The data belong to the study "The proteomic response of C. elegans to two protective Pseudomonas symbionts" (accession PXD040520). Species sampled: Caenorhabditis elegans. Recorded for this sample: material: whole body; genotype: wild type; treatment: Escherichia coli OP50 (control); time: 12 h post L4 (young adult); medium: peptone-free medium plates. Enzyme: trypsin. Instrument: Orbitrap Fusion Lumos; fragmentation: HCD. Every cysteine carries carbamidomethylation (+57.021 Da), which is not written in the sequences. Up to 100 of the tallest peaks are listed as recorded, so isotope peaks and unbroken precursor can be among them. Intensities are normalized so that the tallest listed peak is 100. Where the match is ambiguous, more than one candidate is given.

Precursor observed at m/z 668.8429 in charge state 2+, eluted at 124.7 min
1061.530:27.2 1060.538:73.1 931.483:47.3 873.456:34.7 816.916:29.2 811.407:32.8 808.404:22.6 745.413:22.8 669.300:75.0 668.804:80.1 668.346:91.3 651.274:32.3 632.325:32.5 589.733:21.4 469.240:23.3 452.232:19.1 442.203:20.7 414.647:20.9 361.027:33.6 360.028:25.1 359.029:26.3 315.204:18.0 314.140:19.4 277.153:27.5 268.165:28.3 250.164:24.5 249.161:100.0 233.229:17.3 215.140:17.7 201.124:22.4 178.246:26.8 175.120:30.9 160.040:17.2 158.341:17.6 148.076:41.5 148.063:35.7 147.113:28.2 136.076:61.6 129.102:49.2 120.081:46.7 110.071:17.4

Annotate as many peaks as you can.
147.113 [y(1) +K], 632.325 [y(5)], 745.413 [y(6) +L], 931.483 [y(7) +W], 1060.538 [y(8) +E], 277.153 [b(2) +YI], 129.102 [y(1)-H2O], 249.161 [a(2)], 136.076 [Imm-Y], 250.164 [a(2) iso1]

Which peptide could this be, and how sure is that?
{"YIEWLDEIQK": "99%"}

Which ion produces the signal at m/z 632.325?
The identity of the m/z 632.325 peak is y(5): the last 5 residues (DEIQK), charge 1+.